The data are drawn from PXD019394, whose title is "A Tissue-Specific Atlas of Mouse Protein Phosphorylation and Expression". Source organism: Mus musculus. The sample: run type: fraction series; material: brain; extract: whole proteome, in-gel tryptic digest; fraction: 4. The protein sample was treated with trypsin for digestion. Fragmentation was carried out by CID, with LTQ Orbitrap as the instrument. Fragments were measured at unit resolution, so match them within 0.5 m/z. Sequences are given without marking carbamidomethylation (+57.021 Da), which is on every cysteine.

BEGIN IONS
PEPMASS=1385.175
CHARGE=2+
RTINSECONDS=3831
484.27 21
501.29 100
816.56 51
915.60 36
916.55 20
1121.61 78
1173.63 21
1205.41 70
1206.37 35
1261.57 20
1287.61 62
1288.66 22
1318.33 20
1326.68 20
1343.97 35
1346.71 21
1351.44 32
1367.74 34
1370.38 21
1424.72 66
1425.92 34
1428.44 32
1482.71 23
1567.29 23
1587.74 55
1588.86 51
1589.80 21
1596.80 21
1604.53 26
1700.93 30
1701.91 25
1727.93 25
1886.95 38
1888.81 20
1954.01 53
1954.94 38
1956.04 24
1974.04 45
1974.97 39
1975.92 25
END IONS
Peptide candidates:
1) VSSSPAPAVSWLYHNEEVTTIPDNR 90%
Modifications: none
Formula: C122H185N33O41
Calculated mass: 2768.3406 Da
Bonds covered: 11 of 24
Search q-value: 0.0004
From protein: Neural cell adhesion molecule 2 (Ncam2, O35136)
Location: 138-162
Precursor neutral mass: 2768.335 Da
Order taken from the database: V1-S4, P5-V9, T19-I21, P22-R25
Annotation: y4 at 501.29 | y7 at 816.56 | y8 at 915.60 | y10 at 1173.63 | y11 at 1287.61 | y12 at 1424.72 | y13 at 1587.74 | y14 at 1700.93 | y15 at 1886.95 | y16 at 1974.04 | y21 2+ at 1205.41 | b14 at 1482.71 | b15 at 1596.80 | b18 at 1954.01 | y4-NH3 at 484.27 | y24-H2O 2+ at 1326.68 | y8 isotope at 916.55 | y11 isotope at 1288.66 | y12 isotope at 1425.92 | y13 isotope at 1588.86 | y14 isotope at 1701.91 | b18 isotope at 1954.94 | y16 isotope at 1974.97